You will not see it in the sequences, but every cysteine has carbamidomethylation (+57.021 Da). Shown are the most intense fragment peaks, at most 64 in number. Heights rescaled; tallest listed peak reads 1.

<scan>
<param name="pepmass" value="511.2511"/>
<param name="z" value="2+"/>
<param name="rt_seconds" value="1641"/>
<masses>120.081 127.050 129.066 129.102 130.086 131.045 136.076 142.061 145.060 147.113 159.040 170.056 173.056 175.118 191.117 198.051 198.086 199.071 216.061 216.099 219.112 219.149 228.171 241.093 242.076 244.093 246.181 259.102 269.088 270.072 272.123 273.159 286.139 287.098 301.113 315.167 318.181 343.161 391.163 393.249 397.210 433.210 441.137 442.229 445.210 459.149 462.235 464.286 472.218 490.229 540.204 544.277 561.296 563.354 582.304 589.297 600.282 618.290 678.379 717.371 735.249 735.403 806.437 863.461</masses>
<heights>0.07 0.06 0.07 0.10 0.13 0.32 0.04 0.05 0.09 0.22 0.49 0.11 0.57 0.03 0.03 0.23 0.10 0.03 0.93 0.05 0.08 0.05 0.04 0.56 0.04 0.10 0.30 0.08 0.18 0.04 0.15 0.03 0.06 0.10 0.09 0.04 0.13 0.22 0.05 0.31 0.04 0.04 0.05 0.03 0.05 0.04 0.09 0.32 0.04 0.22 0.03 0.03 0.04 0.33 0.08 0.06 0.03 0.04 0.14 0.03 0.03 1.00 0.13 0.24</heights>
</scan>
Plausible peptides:
  (carb)-DGAGDVAFVK	probable
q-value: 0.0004; Species: Homo sapiens
Annotated peaks: {"147.113": "y1 +K", "246.181": "y2 +V", "393.249": "y3 +F", "464.286": "y4 +A", "563.354": "y5 +V", "678.379": "y6 +D", "735.403": "y7 +G", "806.437": "y8 +A", "863.461": "y9 +G", "159.040": "b1 +(carb)-D", "216.061": "b2 +G", "287.098": "b3 +A", "459.149": "b5 +GD", "129.102": "y1-H2O", "130.086": "y1-NH3", "228.171": "y2-H2O", "198.051": "b2-H2O", "269.088": "b3-H2O", "441.137": "b5-H2O", "540.204": "b6-H2O", "131.045": "a1", "259.102": "a3", "129.066": "int GA", "145.060": "int GD-CO", "173.056": "int GD", "191.117": "int AF-CO", "219.112": "int AF", "244.093": "int AGD", "272.123": "int GDV", "286.139": "int DVA", "301.113": "int GAGD", "318.181": "int VAF", "343.161": "int AGDV", "433.210": "int DVAF", "120.081": "imm(F)"}

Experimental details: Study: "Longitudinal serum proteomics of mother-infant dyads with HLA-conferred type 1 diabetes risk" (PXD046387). Derived from Homo sapiens. Enzymatic digestion was performed using trypsin. MS instrument: Q Exactive HF | fragmentation: HCD.